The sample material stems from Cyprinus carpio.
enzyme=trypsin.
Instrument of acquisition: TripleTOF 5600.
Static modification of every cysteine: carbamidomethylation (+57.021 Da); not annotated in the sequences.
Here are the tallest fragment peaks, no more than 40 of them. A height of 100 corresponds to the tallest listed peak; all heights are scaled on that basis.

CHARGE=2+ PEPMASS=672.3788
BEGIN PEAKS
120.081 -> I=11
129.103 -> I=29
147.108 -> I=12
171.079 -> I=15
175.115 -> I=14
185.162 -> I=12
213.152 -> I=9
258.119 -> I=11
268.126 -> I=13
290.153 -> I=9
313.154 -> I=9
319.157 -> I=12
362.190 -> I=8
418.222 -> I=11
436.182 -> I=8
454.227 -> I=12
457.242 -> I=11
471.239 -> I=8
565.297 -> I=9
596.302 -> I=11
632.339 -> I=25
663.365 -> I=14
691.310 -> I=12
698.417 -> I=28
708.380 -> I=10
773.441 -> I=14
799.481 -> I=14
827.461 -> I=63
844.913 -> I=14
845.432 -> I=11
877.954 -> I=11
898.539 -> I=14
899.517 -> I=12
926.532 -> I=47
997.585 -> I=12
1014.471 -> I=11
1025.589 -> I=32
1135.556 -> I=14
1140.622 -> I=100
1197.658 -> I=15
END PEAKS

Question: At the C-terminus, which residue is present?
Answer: K, that is, lysine.

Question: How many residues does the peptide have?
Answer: 12 residues in total.

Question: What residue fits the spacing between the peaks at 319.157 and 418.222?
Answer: Delta = 99.065; match: valine (V) (residue mass 99.068).

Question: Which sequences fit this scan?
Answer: VRTVIEEVVDGK
Estimated confidence: almost certain, 99%

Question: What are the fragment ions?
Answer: 129.103 (y1-18), 319.157 (y3), 418.222 (y4), 663.365 (precursor-18^2+), 698.417 (b6), 827.461 (b7), 926.532 (b8), 1025.589 (b9), 1140.622 (b10), 1197.658 (b11)

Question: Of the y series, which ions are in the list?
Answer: y3 and y4.